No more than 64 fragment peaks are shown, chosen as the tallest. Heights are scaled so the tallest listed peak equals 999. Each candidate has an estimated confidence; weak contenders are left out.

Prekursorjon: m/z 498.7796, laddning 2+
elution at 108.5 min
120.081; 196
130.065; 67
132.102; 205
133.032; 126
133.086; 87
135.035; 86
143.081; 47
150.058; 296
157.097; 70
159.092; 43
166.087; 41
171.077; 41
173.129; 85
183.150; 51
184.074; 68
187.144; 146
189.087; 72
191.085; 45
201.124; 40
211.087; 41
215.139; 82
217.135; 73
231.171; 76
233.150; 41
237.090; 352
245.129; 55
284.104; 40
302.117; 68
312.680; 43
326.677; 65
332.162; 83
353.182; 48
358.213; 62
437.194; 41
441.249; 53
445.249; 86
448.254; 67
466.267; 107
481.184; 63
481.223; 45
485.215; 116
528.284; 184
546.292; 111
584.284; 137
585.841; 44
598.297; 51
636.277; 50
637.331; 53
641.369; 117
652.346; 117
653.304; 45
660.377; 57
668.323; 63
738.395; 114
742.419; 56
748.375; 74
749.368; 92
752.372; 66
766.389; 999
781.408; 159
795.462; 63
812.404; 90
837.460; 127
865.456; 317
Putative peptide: LPAPSWNVL
Match confidence: 98%
PTMs: none | Chemical formula: C48H73N11O12 | Precursor error: +0.6 ppm | Share of listed intensity explained: 41% | Source protein: 2'-5'-oligoadenylate synthase 2 (OAS2, P29728) | Protein positions: 328-336 | Precursor neutral mass: 995.545 Da
Explained peaks:
y1 132.102
y2 231.171
b5 466.267
b6 652.346
b7 766.389
b8 865.456
b5-H2O 448.254
b7-H2O 748.375
b7-NH3 749.368
a2 183.150
a7 738.395
a8 837.460
int(PAPS) 353.182
int(PSWN) 485.215
int(PSWNV) 584.284
int(PAPSWN) 653.304
immonium W 159.092

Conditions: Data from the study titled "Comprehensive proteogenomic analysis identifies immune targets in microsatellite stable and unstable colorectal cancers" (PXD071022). organism=Homo sapiens. The sample: material: primary tumor tissue (colon); clinical group: colorectal adenocarcinoma; extract: HLA class I peptides (W6/32 immunoprecipitation). The peptides under study were measured in the absence of a protease digestion step. Tandem mass spectra were obtained on Orbitrap Ascend.